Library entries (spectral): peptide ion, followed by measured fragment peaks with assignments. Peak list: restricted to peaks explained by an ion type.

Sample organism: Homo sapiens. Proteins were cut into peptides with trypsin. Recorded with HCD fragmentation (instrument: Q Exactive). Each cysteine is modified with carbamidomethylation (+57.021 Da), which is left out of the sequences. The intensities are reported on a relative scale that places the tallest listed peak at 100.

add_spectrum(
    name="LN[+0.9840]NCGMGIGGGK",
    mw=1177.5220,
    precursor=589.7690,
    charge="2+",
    msms=[(129.102, 100, "y1-H2O+"), (130.086, 19, "y1-NH3+"), (133.043, 11, "imm. C(cam)"), (147.113, 30, "y1+"), (186.124, 11, "y2-H2O+"), (201.123, 25, "a2+"), (229.118, 32, "b2+"), (261.155, 18, "y3+"), (318.177, 63, "y4+"), (343.160, 14, "b3+"), (488.282, 47, "y6+"), (619.321, 19, "y7+"), (676.342, 73, "y8+"), (836.372, 28, "y9+"), (933.391, 11, "y10-NH3+"), (950.416, 27, "y10+"), (1048.416, 12, "y11-NH3+"), (1065.447, 26, "y11+")]
)
Chance of being right: 0.99

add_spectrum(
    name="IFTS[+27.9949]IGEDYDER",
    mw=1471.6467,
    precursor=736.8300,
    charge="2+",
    msms=[(120.081, 66, "imm. F"), (136.076, 28, "imm. Y"), (171.113, 20, "int(IG)"), (175.119, 16, "y1+"), (233.165, 75, "a2+"), (249.123, 10, "int(FT)"), (261.159, 42, "b2+"), (304.161, 53, "y2+"), (582.251, 22, "y4+"), (697.279, 18, "y5+"), (826.319, 13, "y6+"), (883.340, 100, "y7+"), (996.425, 21, "y8+"), (1111.451, 32, "y9+"), (1212.499, 91, "y10+"), (1359.572, 21, "y11+")]
)
Chance of being right: 0.90